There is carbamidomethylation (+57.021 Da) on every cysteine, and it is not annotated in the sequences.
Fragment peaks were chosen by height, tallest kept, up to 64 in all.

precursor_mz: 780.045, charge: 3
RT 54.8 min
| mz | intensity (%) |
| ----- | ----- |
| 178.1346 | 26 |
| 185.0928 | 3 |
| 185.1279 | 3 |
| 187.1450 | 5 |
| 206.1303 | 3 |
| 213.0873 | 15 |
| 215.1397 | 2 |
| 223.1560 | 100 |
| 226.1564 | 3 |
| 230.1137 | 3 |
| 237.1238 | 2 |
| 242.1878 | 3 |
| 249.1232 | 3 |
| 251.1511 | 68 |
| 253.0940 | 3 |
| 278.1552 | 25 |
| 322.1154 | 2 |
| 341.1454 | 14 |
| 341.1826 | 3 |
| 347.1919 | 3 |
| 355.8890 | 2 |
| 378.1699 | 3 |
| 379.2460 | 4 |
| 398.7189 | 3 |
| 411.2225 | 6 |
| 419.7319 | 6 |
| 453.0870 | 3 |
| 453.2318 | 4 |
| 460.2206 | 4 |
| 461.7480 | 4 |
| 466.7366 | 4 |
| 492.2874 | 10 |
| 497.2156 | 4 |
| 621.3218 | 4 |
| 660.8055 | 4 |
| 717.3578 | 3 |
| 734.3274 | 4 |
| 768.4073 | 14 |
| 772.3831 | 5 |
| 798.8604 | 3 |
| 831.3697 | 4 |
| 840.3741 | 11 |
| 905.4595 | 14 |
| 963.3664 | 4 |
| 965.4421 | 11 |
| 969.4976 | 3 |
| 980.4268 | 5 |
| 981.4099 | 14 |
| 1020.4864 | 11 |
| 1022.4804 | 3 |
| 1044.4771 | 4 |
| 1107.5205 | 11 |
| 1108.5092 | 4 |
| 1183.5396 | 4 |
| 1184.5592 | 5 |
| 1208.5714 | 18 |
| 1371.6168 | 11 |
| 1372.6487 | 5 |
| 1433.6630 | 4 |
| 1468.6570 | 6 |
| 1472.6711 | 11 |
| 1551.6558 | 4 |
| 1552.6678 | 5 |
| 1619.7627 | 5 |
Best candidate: HIKPDQFTYTSDHFETIMK
Reliability: near certain
Lower-ranked matches: none in contention
Mods: none | Elemental formula: C106H156N26O32S | Explained intensity: 70% | Bonds covered: 13 of 18 | Protein match: Bifunctional glutamate/proline--tRNA ligase (EPRS1, P07814) | Protein positions: 260-278 | Taxon: Homo sapiens
Identified fragments: y2 (278.1552), y4 (492.2874), y5 (621.3218), y6 (768.4073), y7 (905.4595), y7(2+) (453.2318), y8 (1020.4864), y9 (1107.5205), y10 (1208.5714), y11 (1371.6168), y12 (1472.6711), y13 (1619.7627), y16(2+) (980.4268), y17(2+) (1044.4771), b2 (251.1511), b3 (379.2460), b12 (1433.6630), b16-H2O(2+) (965.4421), b17-NH3(2+) (1022.4804), a2 (223.1560), internal PD-CO (185.0928), internal TI-CO (187.1450), internal PD (213.0873), internal TI (215.1397), internal KP (226.1564), internal IK (242.1878), internal FT (249.1232), internal DH (253.0940), internal PDQ (341.1454), internal KPD (341.1826), internal FET (378.1699)

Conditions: The biological source of the sample is Homo sapiens. Sample details: material: cultured colon cancer cells; method: Q Exactive LC-MS/MS. Fragmentation was carried out by HCD.